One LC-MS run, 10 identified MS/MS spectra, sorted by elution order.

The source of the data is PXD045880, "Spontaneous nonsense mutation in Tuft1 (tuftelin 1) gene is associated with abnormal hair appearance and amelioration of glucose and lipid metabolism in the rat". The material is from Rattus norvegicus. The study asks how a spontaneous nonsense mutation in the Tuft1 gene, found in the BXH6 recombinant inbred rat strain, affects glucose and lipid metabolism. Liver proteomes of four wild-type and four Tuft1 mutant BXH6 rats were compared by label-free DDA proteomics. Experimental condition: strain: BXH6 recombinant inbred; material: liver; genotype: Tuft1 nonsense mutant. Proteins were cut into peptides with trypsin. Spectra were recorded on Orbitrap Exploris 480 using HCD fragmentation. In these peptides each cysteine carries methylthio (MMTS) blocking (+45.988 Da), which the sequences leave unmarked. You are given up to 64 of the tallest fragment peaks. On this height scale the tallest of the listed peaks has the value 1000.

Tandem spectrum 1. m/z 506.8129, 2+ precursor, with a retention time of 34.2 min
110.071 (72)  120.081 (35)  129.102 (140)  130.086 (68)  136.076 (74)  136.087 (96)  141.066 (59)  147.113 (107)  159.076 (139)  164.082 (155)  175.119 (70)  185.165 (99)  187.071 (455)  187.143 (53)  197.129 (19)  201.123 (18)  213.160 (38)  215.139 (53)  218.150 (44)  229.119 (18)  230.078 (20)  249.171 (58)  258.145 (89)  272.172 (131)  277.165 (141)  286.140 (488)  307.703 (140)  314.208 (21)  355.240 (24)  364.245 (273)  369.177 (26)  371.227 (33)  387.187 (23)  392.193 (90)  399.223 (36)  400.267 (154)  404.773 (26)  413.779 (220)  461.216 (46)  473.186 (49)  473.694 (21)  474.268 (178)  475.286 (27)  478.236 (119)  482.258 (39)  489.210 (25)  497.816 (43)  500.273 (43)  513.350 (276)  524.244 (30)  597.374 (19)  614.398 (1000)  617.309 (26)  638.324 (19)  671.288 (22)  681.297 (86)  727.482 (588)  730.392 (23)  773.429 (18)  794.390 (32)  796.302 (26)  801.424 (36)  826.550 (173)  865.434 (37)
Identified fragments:
mz,ion
159.076,a2
175.119,y1
185.165,int. VI-CO
187.071,b2
187.143,int. IT-CO
197.129,int. IT-H2O
201.123,int. EV-CO
213.160,int. VI
215.139,int. IT
229.119,int. EV
258.145,a3
272.172,y2
286.140,b3
307.703,y5++
314.208,int. VIT
355.240,y6-H2O++
364.245,y6++
371.227,b7++
399.223,b4
400.267,y3
404.773,y7-H2O++
413.779,y7++
482.258,b5-H2O
500.273,b5
513.350,y4
597.374,y5-NH3
614.398,y5
727.482,y6
826.550,y7
Best hit: GEVITLKPR
Estimated confidence: 99%
PTMs: none
Taxon: Rattus norvegicus

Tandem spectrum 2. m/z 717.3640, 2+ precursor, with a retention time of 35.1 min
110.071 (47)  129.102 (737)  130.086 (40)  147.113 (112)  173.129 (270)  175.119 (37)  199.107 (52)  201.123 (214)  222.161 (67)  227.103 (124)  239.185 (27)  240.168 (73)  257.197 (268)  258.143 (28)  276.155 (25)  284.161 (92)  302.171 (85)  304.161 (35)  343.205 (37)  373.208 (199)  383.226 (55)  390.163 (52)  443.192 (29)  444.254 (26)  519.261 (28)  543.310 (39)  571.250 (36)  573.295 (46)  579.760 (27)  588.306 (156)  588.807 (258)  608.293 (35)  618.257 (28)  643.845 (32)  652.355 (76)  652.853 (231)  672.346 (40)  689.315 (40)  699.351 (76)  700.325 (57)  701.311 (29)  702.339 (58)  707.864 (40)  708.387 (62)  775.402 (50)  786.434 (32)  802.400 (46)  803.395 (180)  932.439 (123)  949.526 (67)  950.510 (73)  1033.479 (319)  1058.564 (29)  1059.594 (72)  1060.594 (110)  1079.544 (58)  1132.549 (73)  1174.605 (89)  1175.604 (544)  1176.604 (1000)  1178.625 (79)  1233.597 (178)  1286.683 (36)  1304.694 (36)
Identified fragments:
mz,ion
173.129,a2
175.119,y1
201.123,b2
284.161,b3-H2O
302.171,b3
343.205,y3
383.226,b4-H2O
444.254,y4
573.295,y5
608.293,y11-H2O++
702.339,y6
803.395,y7
932.439,y8
1033.479,y9
1132.549,y10
1233.597,y11
Best hit: TVTVTETEETPAR
Estimated confidence: 99%
PTMs: none
Taxon: Rattus norvegicus

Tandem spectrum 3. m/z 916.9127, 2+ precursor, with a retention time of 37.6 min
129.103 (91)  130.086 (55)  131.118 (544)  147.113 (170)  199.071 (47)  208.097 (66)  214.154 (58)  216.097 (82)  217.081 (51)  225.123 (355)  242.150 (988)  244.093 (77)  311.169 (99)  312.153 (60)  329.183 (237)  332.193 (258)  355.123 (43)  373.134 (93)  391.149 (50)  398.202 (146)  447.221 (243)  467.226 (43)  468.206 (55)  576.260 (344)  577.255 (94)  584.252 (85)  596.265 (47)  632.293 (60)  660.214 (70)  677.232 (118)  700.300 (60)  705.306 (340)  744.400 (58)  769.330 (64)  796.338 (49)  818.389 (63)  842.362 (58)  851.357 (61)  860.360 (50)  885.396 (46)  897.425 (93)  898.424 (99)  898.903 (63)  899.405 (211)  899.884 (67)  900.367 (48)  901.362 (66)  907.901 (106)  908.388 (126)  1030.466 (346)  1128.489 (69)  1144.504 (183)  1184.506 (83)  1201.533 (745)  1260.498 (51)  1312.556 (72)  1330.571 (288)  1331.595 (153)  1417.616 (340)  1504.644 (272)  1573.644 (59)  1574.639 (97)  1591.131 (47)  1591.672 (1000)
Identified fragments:
mz,ion
129.103,y1-H2O
130.086,y1-NH3
147.113,y1
199.071,int. SE-H2O
214.154,a2
216.097,int. QS
217.081,int. SE
225.123,b2-NH3
242.150,b2
311.169,b3-H2O
312.153,b3-NH3
329.183,b3
332.193,y3
391.149,int. SSSE
398.202,b4-H2O
447.221,y4
576.260,y5
584.252,int. PLEED
632.293,b6
700.300,y13-H2O++
705.306,y6
796.338,y15++
818.389,y7
851.357,y16-H2O++
860.360,y16++
897.425,y8-H2O
898.424,y8-NH3
900.367,b9-H2O
901.362,b9-NH3
907.901,prec-H2O++
908.388,prec-NH3++
1030.466,y9
1144.504,y10
1184.506,y11-NH3
1201.533,y11
1312.556,y12-H2O
1330.571,y12
1417.616,y13
1504.644,y14
1573.644,y15-H2O
1574.639,y15-NH3
1591.672,y15
Best hit: LQSSSEGNDPLEEDGQK
Estimated confidence: 99%
PTMs: none
Taxon: Rattus norvegicus

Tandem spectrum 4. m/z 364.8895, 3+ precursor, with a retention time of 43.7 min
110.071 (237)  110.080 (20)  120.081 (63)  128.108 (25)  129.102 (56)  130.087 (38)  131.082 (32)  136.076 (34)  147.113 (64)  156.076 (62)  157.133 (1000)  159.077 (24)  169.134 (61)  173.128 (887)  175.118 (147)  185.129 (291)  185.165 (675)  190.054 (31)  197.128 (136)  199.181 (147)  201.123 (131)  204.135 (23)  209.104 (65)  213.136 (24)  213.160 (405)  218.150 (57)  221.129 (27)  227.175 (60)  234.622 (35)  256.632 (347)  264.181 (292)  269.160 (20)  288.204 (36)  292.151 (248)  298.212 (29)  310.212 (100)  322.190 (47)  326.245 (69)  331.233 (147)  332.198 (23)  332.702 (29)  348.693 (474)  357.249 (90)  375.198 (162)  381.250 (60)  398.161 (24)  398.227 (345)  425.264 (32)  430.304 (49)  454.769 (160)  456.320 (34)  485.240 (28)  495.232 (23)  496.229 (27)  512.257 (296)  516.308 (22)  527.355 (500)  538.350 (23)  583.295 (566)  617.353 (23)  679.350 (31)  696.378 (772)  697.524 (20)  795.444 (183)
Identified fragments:
mz,ion
110.071,immonium H
157.133,a2
175.118,y1
185.129,b2
185.165,int. IV-CO
199.181,int. LI-CO
209.104,int. AH
213.160,int. IV
227.175,int. LI
256.632,y4++
292.151,y5++
298.212,b3
322.190,int. LAH
326.245,int. LIV
348.693,y6++
375.198,y3
398.227,y7++
454.769,y8++
495.232,y4-NH3
512.257,y4
583.295,y5
679.350,y6-NH3
696.378,y6
795.444,y7
Best hit: ALIVLAHAER
Estimated confidence: 99%
PTMs: none
Taxon: Rattus norvegicus

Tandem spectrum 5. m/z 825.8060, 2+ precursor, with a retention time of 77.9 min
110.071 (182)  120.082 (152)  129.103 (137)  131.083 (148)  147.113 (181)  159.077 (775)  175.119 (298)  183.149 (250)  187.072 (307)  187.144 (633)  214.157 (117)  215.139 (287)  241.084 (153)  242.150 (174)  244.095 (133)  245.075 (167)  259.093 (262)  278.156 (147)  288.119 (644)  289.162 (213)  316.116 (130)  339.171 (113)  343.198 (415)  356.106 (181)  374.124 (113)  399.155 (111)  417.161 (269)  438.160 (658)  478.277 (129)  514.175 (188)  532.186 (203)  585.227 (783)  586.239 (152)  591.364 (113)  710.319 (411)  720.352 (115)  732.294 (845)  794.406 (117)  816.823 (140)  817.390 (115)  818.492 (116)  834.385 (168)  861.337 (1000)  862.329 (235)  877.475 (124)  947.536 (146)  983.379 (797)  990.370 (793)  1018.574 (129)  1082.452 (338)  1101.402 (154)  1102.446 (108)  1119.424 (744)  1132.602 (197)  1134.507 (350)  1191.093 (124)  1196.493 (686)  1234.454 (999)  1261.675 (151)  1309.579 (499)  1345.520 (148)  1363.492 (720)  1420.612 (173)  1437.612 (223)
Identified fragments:
mz,ion
120.082,immonium F
131.083,a2
159.077,b2
175.119,y1
187.072,int. GE
241.084,int. EE-H2O
245.075,int. ED
259.093,int. EE
288.119,b3
289.162,y2
316.116,int. GEE
399.155,b4-H2O
417.161,b4
438.160,y3
514.175,b5-H2O
532.186,b5
585.227,y4
732.294,y5
861.337,y6
1101.402,y8-H2O
1119.424,y8
1234.454,y9
1363.492,y10
Best hit: TGEEDEEEFFCNR
Estimated confidence: 99%
PTMs: only the fixed ones
Taxon: Rattus norvegicus

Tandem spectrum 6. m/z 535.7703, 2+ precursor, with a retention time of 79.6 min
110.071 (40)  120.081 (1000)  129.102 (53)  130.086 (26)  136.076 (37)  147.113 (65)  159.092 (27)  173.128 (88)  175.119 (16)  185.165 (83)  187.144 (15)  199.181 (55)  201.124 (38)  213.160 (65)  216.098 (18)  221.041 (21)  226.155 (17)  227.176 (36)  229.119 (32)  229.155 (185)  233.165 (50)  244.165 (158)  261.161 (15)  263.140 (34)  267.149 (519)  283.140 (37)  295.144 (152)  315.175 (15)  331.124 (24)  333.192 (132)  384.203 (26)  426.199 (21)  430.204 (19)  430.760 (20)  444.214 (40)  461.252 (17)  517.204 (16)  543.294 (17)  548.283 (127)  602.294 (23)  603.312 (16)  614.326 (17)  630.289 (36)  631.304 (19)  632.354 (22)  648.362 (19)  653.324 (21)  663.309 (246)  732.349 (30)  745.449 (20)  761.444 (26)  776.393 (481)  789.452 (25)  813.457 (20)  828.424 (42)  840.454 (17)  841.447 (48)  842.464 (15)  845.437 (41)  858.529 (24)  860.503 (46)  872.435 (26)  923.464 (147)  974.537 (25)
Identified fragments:
mz,ion
120.081,immonium F
129.102,y1-H2O
130.086,y1-NH3
147.113,y1
159.092,immonium W
201.124,int. ID-CO
216.098,int. SQ
229.119,int. ID
233.165,int. FI-CO
261.161,int. FI
267.149,a2
295.144,b2
331.124,int. DSQ
333.192,y2
461.252,y3
517.204,int. DSQW
548.283,y4
663.309,y5
776.393,y6
923.464,y7
Best hit: FFIDSQWK
Estimated confidence: 99%
PTMs: none

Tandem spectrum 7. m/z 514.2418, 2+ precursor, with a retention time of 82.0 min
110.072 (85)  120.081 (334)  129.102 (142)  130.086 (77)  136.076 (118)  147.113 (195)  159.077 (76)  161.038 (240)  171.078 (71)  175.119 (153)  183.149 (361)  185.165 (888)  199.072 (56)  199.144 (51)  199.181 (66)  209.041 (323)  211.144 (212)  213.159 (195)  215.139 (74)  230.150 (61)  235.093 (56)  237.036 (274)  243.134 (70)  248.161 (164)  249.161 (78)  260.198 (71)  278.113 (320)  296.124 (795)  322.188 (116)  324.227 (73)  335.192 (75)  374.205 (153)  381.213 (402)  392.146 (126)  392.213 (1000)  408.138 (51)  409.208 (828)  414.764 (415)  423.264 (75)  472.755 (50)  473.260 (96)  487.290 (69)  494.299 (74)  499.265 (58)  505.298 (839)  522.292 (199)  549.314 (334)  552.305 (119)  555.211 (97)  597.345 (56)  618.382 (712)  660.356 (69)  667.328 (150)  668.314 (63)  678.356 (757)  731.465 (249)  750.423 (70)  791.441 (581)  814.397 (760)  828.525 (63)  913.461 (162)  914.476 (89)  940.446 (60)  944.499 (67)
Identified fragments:
mz,ion
120.081,immonium F
175.119,y1
209.041,a2
237.036,b2
322.188,y2
549.314,y4
678.356,y5
791.441,y6
940.446,y7
Best hit: SCIENIFR
Estimated confidence: 99%
PTMs: only the fixed ones
Taxon: Rattus norvegicus

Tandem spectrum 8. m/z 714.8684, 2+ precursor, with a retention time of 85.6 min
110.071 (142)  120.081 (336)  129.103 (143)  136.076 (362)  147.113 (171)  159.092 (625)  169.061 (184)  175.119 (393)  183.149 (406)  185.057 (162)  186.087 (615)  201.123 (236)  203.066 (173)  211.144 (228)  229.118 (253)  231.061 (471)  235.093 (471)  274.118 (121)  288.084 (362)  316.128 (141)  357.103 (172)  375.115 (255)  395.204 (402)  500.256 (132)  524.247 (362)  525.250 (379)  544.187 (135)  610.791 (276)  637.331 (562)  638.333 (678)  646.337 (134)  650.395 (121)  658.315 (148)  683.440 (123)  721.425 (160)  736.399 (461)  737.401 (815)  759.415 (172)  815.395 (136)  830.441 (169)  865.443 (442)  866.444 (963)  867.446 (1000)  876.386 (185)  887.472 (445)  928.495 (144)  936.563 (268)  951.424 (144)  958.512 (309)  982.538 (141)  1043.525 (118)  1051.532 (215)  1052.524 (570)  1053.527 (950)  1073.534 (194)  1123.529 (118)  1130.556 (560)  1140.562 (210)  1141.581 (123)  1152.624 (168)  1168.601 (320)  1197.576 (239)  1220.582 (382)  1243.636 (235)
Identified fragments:
mz,ion
159.092,immonium W
169.061,b2-NH3
175.119,y1
186.087,b2
524.247,b6-H2O
646.337,y5
759.415,y6
887.472,y8
958.512,y9
1073.534,y10
1130.556,y11
1243.636,y12
Best hit: GQLGDAGALDAVWR
Estimated confidence: 99%
PTMs: none
Taxon: Rattus norvegicus
Looks chimeric with: DDGSWEVIEGYR/2 at m/z 713.32, with b2 231.061, b3 288.084, b4 375.115, y3 395.204, y5 637.331, y6 736.399, y7 865.443

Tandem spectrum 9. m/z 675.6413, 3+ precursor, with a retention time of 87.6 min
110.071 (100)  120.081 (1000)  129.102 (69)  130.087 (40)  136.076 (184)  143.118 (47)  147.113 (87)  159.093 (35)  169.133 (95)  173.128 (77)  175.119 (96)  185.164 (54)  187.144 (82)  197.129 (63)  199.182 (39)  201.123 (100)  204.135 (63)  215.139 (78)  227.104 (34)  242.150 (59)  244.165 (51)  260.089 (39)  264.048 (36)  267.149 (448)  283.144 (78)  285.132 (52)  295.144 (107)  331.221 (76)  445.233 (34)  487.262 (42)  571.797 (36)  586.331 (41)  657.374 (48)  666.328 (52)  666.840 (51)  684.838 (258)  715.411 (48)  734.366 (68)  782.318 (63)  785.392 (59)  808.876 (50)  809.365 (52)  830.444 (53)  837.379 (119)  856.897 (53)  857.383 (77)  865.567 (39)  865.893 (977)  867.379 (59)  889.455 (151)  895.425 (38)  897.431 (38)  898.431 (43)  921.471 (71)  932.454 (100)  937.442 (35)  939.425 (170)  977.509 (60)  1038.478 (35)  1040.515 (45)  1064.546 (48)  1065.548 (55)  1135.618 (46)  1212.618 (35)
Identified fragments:
mz,ion
110.071,immonium H
120.081,immonium F
169.133,int. VP-CO
175.119,y1
187.144,int. LT-CO
197.129,int. VP
215.139,int. LT
227.104,int. PE
264.048,int. GGC
267.149,a2
295.144,b2
331.221,y2
571.797,y9++
684.838,y11++
734.366,y12++
808.876,y13++
837.379,y14++
856.897,y15-H2O++
857.383,y15-NH3++
865.893,y15++
939.425,y16++
Best hit: FFGGCVPEMVLTHDDRR
Estimated confidence: 99%
PTMs: only the fixed ones
Taxon: Rattus norvegicus

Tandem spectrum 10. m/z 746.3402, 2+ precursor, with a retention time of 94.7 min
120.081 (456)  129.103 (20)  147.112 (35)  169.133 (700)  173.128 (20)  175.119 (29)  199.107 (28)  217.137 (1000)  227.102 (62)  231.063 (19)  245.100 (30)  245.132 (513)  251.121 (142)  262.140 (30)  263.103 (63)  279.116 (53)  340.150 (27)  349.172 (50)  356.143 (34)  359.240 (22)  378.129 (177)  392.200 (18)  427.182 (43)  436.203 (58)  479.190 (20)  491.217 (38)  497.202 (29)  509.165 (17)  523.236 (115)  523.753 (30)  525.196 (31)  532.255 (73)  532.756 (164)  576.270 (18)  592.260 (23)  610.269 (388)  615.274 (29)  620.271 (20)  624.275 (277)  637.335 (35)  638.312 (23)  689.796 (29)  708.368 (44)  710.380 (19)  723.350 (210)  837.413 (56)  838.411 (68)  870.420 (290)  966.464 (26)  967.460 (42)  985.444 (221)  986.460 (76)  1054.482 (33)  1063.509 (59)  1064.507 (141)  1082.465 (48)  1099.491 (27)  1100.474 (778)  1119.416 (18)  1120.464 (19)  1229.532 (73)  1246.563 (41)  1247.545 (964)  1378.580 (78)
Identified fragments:
mz,ion
120.081,immonium F
129.103,y1-H2O
147.112,y1
217.137,a2
245.132,b2
251.121,int. MF-CO
279.116,int. MF
392.200,b3
615.274,y10-H2O++
624.275,y10++
689.796,y11++
1082.465,y9-H2O
1100.474,y9
1229.532,y10-H2O
1247.545,y10
1378.580,y11
Best hit: IMFECNDGYILK
Estimated confidence: 90%
PTMs: only the fixed ones
Taxon: Rattus norvegicus
Looks chimeric with: LMFNDFLSSSSDK/2 at m/z 745.85, with y2 262.140, y3 349.172, y4 436.203, y5 523.236, y6 610.269, y7 723.350, y8 870.420, y9 985.444, y10 1099.491, y11 1246.563